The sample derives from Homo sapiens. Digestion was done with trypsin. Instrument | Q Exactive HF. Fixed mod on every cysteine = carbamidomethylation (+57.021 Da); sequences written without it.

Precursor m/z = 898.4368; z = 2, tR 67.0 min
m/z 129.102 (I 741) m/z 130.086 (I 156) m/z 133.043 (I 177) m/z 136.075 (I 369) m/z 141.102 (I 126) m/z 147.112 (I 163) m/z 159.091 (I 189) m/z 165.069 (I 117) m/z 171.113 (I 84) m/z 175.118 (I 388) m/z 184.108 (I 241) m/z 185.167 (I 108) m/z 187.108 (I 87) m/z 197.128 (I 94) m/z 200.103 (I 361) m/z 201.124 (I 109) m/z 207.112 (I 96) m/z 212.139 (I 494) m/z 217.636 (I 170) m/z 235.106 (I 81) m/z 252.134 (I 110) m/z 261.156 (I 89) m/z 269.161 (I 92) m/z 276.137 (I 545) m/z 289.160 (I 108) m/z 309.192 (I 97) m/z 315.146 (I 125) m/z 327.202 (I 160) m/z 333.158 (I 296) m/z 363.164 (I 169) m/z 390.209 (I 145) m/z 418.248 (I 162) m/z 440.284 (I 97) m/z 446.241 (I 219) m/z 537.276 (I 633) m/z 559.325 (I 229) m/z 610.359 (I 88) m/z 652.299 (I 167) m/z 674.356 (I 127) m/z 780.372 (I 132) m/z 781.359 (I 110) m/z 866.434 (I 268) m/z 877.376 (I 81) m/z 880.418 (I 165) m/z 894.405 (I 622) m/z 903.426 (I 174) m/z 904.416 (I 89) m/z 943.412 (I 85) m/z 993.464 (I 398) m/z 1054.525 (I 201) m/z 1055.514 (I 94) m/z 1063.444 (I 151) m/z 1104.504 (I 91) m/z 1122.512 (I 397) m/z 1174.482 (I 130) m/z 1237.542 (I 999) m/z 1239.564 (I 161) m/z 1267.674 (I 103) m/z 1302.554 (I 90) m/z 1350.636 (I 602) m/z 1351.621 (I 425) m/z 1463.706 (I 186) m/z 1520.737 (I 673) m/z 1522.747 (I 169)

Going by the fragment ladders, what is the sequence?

Since the precursor at m/z 898.4368 has charge 2+, its neutral mass is 1794.859 Da.

y ions in order from the C-terminus, measured from water plus a proton (19.018):
y1 175.118: +156.100 = R
y2 289.160: +114.042 = N
y3 390.209: +101.049 = T
y4 537.276: +147.067 = F
y5 652.299: +115.023 = D
y7 894.405: +242.106 = a mass that would fit N + Q
y8 993.464: +99.059 = V
y9 1122.512: +129.048 = E
y10 1237.542: +115.030 = D
y11 1350.636: +113.094 = L/I
y12 1463.706: +113.070 = L/I
y13 1520.737: +57.031 = G
Going from the last y ion to the whole peptide (MH+): 275.13 = a mass that would fit F + Q, or K + M(+15.99)

The b ladder begins at 1.007 (a proton) and is read from the N-terminus:
b2 276.137: +275.130 = a mass that would fit F + Q, or K + M(+15.99)
b3 333.158: +57.021 = G
b4 446.241: +113.083 = L/I
b5 559.325: +113.084 = L/I
b6 674.356: +115.031 = D

The steps fix <gap 275.130>GLLDEV<gap 242.106>DFTNR, where a mass stands for residues that they leave open. L stands for leucine or isoleucine, which have the same mass.

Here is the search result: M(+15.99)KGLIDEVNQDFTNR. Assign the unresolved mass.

- M(+15.99)K: calculated 275.130, observed 275.130
- NQ: calculated 242.102, observed 242.106
Its calculated mass is 1794.857 Da, and the precursor gives 1794.859.

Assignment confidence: 99%
Identified fragments: 171.113 int GL | 175.118 y1 | 212.139 b2-CH4SO | 269.161 b3-CH4SO | 276.137 b2 | 289.160 y2 | 315.146 b3-H2O | 333.158 b3 | 363.164 int FTN | 390.209 y3 | 418.248 a4 | 446.241 b4 | 537.276 y4 | 559.325 b5 | 610.359 b6-CH4SO | 652.299 y5 | 674.356 b6 | 866.434 p-CH4SO++ | 877.376 y7-NH3 | 894.405 y7 | 993.464 y8 | 1104.504 y9-H2O | 1122.512 y9 | 1237.542 y10 | 1350.636 y11 | 1463.706 y12 | 1520.737 y13